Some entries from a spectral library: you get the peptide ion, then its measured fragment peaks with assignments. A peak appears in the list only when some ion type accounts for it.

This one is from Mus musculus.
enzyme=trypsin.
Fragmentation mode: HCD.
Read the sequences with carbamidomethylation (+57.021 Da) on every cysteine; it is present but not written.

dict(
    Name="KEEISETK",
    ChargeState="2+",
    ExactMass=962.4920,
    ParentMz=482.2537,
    mzs=np.array([129.102, 130.086, 147.113, 230.149, 240.135, 248.161, 464.237, 473.742, 577.321, 716.353, 817.390, 835.408]),
    intensities=np.array([100.00, 17.96, 42.21, 10.44, 14.55, 37.21, 29.30, 15.06, 22.24, 10.31, 12.83, 56.54]),
    ion=["y1-H2O", "y1-NH3", "y1", "a2", "b2-H2O", "y2", "y4", "prec-NH3²⁺", "y5", "b6", "b7", "y7"]
)
Probability: 0.99

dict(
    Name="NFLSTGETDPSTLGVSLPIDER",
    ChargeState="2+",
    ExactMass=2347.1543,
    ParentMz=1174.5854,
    mzs=np.array([120.081, 175.119, 234.123, 262.118, 304.162, 375.201, 419.190, 629.328, 742.414, 749.348, 829.438, 928.514, 985.532, 1098.605, 1199.673, 1383.750, 1498.800, 1599.834]),
    intensities=np.array([6.08, 13.07, 32.64, 39.70, 59.18, 48.22, 7.16, 100.00, 15.39, 9.58, 64.21, 15.32, 57.57, 18.38, 13.11, 92.82, 16.19, 11.27]),
    ion=["imm. F", "y1", "a2", "b2", "y2", "b3", "y3", "y5", "y6", "b7", "y7", "y8", "y9", "y10", "y11", "y13", "y14", "y15"]
)
Probability: 0.99